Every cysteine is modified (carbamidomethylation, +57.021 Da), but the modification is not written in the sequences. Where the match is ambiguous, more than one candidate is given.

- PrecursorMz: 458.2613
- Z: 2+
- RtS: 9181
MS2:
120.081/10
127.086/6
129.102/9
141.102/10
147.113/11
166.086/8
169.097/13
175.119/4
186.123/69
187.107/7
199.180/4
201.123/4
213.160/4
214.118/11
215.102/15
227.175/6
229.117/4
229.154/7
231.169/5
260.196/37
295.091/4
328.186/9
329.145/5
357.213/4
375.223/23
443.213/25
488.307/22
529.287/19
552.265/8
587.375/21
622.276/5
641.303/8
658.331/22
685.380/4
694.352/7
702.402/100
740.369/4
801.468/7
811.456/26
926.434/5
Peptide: NVDVIDLK
Reliability: low, 50%
Lower-ranked matches: NVDVIDIK [low, 50%]
Measured neutral mass: 914.508 Da
Fragment ions under the best match: 129.102 (y1-H2O) | 147.113 (y1) | 186.123 (a2) | 187.107 (VD-CO internal) | 201.123 (ID-CO internal) | 213.160 (VI internal) | 214.118 (b2) | 215.102 (VD internal) | 229.117 (ID internal) | 260.196 (y2) | 328.186 (DVI internal) | 329.145 (b3) | 357.213 (y3-H2O) | 375.223 (y3) | 443.213 (DVID internal) | 488.307 (y4) | 587.375 (y5) | 685.380 (y6-NH3) | 702.402 (y6) | 801.468 (y7)

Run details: Material from Schaalia odontolytica was analysed. Recorded for this sample: material: cell wall; medium: brain heart infusion (BHI) broth; time: 24 h growth; extract: mutanolysin-released cell wall proteins. Digestion was done with trypsin. These spectra were measured on Orbitrap Fusion.